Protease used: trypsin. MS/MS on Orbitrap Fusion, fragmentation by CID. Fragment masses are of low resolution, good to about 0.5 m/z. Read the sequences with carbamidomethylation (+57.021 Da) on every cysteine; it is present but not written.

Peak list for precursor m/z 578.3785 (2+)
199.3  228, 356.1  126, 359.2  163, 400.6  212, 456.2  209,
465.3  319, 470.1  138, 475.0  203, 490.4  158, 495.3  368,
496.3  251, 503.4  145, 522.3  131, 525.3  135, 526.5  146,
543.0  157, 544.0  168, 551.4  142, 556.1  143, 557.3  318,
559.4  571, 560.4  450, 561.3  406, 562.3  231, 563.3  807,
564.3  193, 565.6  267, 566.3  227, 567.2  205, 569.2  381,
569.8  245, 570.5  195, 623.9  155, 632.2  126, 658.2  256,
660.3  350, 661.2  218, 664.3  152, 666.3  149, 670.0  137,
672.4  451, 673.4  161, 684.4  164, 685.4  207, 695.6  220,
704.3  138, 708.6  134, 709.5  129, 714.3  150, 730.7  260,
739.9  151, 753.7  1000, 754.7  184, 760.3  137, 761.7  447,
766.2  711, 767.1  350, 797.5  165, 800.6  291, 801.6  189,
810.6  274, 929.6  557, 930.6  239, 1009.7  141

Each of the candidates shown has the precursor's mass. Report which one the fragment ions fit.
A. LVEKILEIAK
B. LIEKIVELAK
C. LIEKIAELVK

Answer: C (LIEKIAELVK). Totals of matched b and y ions: 3 for A, 10 for B and 12 for C.

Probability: 0.99
Peaks accounted for: y3 (359.2), y5 (559.4), y6 (672.4), y7 (800.6), y8 (929.6), y8^2 (465.3), b3 (356.1), b7 (797.5), b9 (1009.7), a2 (199.3), precursor-18^2 (569.2), y6+i (673.4), y7+i (801.6), y8+i (930.6)